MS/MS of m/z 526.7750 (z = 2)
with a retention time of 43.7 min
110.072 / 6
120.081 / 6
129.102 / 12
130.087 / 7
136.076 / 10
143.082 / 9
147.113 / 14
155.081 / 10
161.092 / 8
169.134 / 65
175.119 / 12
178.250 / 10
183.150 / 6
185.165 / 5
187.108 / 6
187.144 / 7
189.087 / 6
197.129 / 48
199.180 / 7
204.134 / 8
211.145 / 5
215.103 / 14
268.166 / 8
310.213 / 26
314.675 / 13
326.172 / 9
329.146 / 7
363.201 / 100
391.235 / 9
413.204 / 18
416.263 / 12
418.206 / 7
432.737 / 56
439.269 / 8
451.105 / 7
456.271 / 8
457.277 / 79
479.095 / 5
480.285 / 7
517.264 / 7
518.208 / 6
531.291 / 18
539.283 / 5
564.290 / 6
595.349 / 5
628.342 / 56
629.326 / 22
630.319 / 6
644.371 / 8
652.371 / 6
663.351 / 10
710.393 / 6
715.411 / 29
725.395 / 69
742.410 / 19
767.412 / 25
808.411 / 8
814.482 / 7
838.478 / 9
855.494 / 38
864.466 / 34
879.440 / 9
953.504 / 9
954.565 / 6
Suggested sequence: STPGMVYGLK
Estimated confidence: confident, 99%
Calculated mass: 1051.5372 Da; Mass error: -1.7 ppm; Bonds covered: 5 of 9; Cleavage: one end was not made by the enzyme; Order taken from the database: S1-T2, M5-V6, Y7-L9
Peak labels: 147.113 -> y1; 480.285 -> y4; 710.393 -> y6; 767.412 -> y7; 864.466 -> y8; 432.737 -> y8++; 189.087 -> b2; 129.102 -> y1-H2O; 130.087 -> y1-NH3; 161.092 -> a2; 136.076 -> Y immonium

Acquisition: Taxon: Moorella thermoacetica ATCC 39073. Enzyme: trypsin. Instrument: Orbitrap Fusion Lumos (fragmentation by HCD).